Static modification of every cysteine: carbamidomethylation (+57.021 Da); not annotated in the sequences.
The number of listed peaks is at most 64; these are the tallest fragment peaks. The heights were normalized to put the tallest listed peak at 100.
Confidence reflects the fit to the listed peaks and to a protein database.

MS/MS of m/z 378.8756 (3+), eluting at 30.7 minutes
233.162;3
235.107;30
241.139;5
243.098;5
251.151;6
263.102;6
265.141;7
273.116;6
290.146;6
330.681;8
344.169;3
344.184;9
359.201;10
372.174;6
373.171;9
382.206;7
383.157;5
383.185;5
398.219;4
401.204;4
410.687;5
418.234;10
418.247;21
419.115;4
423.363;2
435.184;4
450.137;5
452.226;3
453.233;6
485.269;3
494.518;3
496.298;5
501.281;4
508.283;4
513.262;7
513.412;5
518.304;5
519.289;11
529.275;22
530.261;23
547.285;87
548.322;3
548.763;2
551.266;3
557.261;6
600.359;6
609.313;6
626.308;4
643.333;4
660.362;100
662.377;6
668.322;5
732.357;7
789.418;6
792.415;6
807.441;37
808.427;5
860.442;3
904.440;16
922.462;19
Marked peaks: 235.107 -> internal DF-CO, 263.102 -> internal DF, 265.141 -> y4-H2O++, 273.116 -> y2-NH3, 290.146 -> y2, 330.681 -> y5++, 373.171 -> internal EKD, 418.247 -> y3, 529.275 -> y4-H2O, 530.261 -> y4-NH3, 547.285 -> y4, 643.333 -> y5-NH3, 660.362 -> y5, 789.418 -> y6-H2O, 807.441 -> y6, 904.440 -> y7-H2O, 922.462 -> y7
Top candidate: VLDFIEKDR
Certainty: 0.99
Chemical formula: C51H83N13O16 | Precursor error: -2.7 ppm | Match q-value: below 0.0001

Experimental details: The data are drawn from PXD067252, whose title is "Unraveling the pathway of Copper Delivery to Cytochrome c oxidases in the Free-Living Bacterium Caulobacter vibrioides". Source organism: Caulobacter vibrioides NA1000. Conditions of this sample: strain: NA1000; material: whole cells. Proteolysis was carried out with trypsin. Note that the instrument was timsTOF Pro.